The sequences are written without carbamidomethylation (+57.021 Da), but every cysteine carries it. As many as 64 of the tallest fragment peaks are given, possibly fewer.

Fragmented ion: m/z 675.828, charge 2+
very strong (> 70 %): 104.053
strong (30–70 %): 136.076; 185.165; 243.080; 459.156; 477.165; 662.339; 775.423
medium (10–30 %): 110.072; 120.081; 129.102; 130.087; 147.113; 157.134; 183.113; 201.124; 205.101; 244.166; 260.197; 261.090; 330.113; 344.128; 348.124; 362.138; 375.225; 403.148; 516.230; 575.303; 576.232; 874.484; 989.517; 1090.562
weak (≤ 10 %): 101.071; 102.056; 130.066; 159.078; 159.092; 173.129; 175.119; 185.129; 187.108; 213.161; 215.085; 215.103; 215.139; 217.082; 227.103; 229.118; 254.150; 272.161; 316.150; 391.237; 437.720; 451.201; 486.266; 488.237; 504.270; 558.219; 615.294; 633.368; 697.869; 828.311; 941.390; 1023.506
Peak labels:
m/z 147.113: y1 +K
m/z 260.197: y2 +I
m/z 375.225: y3 +D
m/z 504.270: y4 +E
m/z 575.303: y5 +A
m/z 662.339: y6 +S
m/z 775.423: y7 +L
m/z 874.484: y8 +V
m/z 989.517: y9 +D
m/z 1090.562: y10 +T
m/z 261.090: b2 +(+42.01)-SM
m/z 362.138: b3 +T
m/z 477.165: b4 +D
m/z 576.232: b5 +V
m/z 129.102: y1-H2O
m/z 130.087: y1-NH3
m/z 243.080: b2-H2O
m/z 344.128: b3-H2O
m/z 459.156: b4-H2O
m/z 558.219: b5-H2O
m/z 102.056: a1
m/z 159.078: internal SA
m/z 173.129: internal LS-CO
m/z 183.113: internal LS-H2O
m/z 185.165: internal VL-CO
m/z 187.108: internal DV-CO
m/z 201.124: internal LS
m/z 213.161: internal VL
m/z 215.103: internal DV
m/z 217.082: internal TD
m/z 229.118: internal DI
m/z 254.150: internal LSA-H2O
m/z 272.161: internal LSA
m/z 316.150: internal TDV
m/z 330.113: internal MTD-H2O
m/z 348.124: internal MTD
m/z 403.148: internal SAED
m/z 104.053: imm(M)
Top hit: (+42.01)-SMTDVLSAEDIK, 0.99
Formula: C56H95N13O23S
Calculated monoisotopic mass: 1349.6384 Da
Share of listed intensity explained: 78%
Protein match: Parvalbumin alpha (Pvalb, P32848)
Species: Mus musculus
Precursor neutral mass: 1349.641 Da
Order not shown by the fragments: S1-M2

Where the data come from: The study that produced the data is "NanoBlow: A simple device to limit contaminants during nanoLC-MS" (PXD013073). The biological material was derived from Mus musculus. Sample details: material: brain tryptic digest; dose: 100 ng peptide injected. The protease used was trypsin. Instrument: Q Exactive, HCD.